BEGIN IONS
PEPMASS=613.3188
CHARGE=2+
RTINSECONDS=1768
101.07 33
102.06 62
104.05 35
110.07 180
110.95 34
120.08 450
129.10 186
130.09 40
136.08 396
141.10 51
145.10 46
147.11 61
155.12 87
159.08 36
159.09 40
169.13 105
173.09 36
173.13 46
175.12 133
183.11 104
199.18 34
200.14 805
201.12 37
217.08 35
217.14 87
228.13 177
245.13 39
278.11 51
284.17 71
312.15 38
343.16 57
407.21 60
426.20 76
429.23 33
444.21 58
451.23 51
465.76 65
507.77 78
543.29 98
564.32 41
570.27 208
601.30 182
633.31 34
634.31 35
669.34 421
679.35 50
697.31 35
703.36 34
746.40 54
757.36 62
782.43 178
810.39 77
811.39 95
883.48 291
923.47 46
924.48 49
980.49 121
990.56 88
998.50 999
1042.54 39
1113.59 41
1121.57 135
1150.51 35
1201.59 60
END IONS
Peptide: NIDTIVYMTR - low; else NLDTLVYMTR - low
Leucine and isoleucine cannot be told apart here.
Labelled peaks (first sequence): 104.05 is imm(M) | 136.08 is imm(Y) | 175.12 is y1 | 200.14 is a2 | 217.08 is internal DT | 228.13 is b2 | 343.16 is b3 | 407.21 is y3 | 426.20 is b4-H2O | 429.23 is internal DTIV | 444.21 is b4 | 570.27 is y4 | 669.34 is y5 | 782.43 is y6 | 883.48 is y7 | 980.49 is y8-H2O | 998.50 is y8

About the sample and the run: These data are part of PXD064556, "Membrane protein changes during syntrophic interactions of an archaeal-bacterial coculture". Species in the dataset: Nitratidesulfovibrio vulgaris str. Hildenborough and Methanococcus maripaludis S2. Sample conditions: material: whole cells; medium: CCMA medium, anaerobic, 37 °C; time: stationary phase. Proteolysis was carried out with trypsin. Note that the data were acquired on Orbitrap Exploris 480 with HCD fragmentation.